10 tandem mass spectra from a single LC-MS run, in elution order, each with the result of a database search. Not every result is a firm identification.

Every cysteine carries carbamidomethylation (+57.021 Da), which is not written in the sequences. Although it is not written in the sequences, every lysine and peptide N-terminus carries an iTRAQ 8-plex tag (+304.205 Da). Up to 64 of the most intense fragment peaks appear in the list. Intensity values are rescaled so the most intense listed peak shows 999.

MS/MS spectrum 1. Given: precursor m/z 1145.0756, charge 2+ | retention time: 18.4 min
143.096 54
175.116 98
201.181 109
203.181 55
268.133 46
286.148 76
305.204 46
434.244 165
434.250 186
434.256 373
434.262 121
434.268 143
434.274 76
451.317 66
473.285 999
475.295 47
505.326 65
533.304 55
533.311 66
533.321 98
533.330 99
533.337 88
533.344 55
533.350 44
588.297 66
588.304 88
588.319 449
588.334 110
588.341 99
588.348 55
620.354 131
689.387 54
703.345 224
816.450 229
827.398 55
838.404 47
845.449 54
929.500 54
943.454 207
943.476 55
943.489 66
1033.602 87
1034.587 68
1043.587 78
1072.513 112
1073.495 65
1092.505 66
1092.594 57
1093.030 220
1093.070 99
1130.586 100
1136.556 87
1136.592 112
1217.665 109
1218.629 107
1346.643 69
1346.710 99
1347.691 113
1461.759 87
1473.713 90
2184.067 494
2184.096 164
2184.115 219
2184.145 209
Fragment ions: none made
Best candidate: unidentified
Neutral mass: 2288.137 Da

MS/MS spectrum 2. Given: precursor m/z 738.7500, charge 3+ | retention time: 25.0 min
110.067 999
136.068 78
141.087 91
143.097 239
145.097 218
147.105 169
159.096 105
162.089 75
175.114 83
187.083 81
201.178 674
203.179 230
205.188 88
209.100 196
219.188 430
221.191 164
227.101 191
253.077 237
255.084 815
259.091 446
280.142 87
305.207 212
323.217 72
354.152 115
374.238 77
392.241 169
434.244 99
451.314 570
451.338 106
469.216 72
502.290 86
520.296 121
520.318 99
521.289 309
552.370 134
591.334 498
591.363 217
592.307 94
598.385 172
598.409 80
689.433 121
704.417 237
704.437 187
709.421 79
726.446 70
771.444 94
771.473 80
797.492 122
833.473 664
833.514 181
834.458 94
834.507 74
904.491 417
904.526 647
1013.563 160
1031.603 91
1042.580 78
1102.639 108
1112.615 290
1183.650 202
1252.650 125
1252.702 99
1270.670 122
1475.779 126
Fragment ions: 451.314 y1; 598.385 y2; 726.446 y3; 797.492 y4; 1102.639 y7; 392.241 b1; 520.296 b2; 591.334 b3; 704.417 b4; 833.473 b5; 904.491 b6; 521.289 b7(2+); 1112.615 b8; 1183.650 b9; 1270.670 b10; 709.421 y3-NH3; 1013.563 y6-H2O; 502.290 b2-H2O; 1252.650 b10-H2O; 280.142 AHA internal
Best candidate: SQALEAHAASFAQFK
ID confidence: very high
Modifications: only the fixed ones; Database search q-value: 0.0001; Neutral mass: 2213.228 Da

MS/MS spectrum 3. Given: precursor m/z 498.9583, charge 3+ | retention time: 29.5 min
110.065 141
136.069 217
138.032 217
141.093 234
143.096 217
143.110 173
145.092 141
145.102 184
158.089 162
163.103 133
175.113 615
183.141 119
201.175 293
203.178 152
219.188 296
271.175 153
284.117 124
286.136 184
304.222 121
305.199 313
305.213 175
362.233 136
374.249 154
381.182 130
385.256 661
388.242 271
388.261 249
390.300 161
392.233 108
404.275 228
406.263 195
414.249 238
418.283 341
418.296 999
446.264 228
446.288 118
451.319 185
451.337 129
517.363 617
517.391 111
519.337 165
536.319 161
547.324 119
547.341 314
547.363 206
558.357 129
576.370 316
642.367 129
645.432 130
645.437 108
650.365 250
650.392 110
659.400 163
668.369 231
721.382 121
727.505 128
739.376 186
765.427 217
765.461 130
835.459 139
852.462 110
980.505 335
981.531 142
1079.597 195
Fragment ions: 446.264 y4; 650.365 y6; 418.296 b1; 547.341 b2; 271.175 y2-NH3; 390.300 a1; 519.337 a2; 305.213 cleaved tag
Best candidate: IEINAGFSALR
ID confidence: high
Modifications: only the fixed ones; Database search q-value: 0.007; Neutral mass: 1493.853 Da

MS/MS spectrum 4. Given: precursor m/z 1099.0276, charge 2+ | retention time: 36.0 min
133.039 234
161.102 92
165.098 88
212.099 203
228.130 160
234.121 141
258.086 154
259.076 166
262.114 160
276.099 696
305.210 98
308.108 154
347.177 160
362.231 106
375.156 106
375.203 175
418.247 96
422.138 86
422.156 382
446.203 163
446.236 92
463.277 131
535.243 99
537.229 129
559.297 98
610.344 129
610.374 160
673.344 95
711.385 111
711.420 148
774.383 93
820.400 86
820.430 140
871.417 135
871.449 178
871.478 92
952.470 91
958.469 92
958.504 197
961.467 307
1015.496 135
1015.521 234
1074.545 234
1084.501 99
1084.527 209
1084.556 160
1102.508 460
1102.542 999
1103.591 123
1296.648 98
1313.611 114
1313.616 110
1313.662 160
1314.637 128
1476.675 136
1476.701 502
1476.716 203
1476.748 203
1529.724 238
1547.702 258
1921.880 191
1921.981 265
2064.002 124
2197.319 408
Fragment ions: 276.099 y2; 362.231 b1; 463.277 b2; 610.344 b3; 711.385 b4; 871.417 b5; 958.469 b6; 1015.496 b7; 1102.508 b8; 1313.611 b10; 1476.675 b11; 1547.702 b12; 1921.880 b15; 1084.501 b8-H2O; 1529.724 b12-H2O; 375.203 INF internal; 446.203 PNYA internal; 446.236 AINF internal; 305.210 cleaved tag
Best candidate: GTFTCSGSPNYAINFCP
ID confidence: very high
Modifications: only the fixed ones; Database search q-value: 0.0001; Neutral mass: 2196.041 Da

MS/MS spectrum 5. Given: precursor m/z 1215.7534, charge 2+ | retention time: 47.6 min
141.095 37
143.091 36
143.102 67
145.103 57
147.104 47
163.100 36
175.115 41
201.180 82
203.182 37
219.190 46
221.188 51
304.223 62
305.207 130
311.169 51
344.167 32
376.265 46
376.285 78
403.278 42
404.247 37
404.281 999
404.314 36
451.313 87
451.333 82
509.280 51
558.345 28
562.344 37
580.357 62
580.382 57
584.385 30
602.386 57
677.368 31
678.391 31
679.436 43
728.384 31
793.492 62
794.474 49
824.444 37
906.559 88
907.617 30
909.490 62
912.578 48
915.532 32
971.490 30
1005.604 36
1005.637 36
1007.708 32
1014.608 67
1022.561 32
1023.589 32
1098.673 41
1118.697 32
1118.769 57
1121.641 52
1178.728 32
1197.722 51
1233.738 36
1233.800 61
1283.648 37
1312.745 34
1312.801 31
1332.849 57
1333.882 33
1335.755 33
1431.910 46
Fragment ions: 451.313 y1; 580.357 y2; 679.436 y3; 906.559 y5; 1005.637 y6; 1118.697 y7; 1233.738 y8; 404.281 b1; 602.386 b3; 1197.722 b9; 1312.745 b10; 562.344 y2-H2O; 376.285 a1
Best candidate: VPTPNVSVVDLVINVEK
ID confidence: very high
Modifications: only the fixed ones; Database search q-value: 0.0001; Neutral mass: 2429.492 Da

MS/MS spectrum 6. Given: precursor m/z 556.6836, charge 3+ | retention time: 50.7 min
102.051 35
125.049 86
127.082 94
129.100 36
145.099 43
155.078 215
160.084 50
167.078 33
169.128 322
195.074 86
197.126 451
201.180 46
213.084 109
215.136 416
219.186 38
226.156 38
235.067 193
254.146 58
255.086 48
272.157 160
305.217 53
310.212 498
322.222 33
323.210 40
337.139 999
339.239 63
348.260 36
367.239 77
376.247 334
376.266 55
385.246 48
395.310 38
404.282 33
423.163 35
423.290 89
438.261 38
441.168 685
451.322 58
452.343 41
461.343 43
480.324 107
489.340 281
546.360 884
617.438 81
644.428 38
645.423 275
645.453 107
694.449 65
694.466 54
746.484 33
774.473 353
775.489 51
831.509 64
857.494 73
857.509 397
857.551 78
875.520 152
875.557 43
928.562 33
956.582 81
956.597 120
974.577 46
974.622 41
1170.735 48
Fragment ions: 451.322 y1; 694.449 y3; 546.360 b2; 645.423 b3; 746.484 b4; 875.520 b5; 974.577 b6; 857.509 b5-H2O; 956.582 b6-H2O; 617.438 a3; 305.217 cleaved tag
Best candidate: QIVTEVSRK
ID confidence: very low
Also possible: QIVTVESRK (very low)
Neutral mass: 1667.029 Da

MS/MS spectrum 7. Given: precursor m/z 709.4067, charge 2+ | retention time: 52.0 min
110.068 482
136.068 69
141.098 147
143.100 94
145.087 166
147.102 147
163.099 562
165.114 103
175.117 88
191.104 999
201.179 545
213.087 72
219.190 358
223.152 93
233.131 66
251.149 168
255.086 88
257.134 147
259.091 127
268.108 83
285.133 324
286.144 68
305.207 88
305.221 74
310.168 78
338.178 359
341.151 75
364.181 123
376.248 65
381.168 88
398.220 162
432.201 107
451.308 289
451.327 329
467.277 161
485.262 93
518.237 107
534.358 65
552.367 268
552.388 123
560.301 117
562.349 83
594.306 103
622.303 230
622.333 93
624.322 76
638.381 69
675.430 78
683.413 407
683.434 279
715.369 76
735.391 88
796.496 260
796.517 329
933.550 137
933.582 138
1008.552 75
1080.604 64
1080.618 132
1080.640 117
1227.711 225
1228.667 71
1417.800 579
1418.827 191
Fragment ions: none made
Best candidate: no confident match
Neutral mass: 1416.799 Da

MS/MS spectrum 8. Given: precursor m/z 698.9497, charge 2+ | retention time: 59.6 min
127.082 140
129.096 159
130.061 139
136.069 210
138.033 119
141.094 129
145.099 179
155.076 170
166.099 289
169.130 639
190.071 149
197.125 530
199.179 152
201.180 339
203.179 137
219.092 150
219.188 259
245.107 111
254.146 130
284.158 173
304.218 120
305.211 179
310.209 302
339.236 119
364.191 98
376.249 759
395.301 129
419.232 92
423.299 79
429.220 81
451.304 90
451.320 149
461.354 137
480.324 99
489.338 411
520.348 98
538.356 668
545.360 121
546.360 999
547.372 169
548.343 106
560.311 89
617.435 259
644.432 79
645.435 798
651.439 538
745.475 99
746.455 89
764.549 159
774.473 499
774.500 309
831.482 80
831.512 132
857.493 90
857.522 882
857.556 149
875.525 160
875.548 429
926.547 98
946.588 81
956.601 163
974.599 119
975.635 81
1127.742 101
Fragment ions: none made
Best candidate: no reliable match
Neutral mass: 1395.885 Da

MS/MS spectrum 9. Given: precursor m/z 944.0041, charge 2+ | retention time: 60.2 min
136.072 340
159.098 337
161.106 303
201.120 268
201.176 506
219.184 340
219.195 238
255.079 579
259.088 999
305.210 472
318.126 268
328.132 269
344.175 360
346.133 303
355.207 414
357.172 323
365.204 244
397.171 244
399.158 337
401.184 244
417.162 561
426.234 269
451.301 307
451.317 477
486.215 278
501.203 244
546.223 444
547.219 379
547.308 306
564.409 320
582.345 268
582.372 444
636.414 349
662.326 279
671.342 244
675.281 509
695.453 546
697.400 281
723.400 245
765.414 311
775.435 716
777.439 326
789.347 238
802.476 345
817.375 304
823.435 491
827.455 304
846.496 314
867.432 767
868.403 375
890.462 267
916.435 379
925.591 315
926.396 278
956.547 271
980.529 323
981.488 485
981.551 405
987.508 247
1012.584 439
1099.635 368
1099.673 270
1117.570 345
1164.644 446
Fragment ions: none made
Best candidate: no confident match
Neutral mass: 1885.994 Da

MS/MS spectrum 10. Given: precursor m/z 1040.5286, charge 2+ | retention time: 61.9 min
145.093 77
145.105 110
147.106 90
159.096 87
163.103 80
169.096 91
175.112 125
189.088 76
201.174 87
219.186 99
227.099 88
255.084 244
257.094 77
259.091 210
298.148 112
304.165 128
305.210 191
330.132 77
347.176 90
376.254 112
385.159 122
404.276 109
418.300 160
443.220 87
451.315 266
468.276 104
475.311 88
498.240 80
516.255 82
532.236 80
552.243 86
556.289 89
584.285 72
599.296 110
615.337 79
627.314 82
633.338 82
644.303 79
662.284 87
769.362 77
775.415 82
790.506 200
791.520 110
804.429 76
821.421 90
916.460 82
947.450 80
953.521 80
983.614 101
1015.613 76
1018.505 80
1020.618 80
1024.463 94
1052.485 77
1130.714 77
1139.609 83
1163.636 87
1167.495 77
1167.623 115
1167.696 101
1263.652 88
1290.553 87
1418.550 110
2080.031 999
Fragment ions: none made
Best candidate: not identified
Neutral mass: 2079.043 Da

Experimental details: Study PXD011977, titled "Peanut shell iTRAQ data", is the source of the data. The sample originates from Arachis hypogaea. Sample details: run type: fraction series; material: shell; extract: high-pH reversed-phase peptide fraction; itraq channels: mixed treatment conditions. Protease for the digest: trypsin. Data were collected on TripleTOF 5600.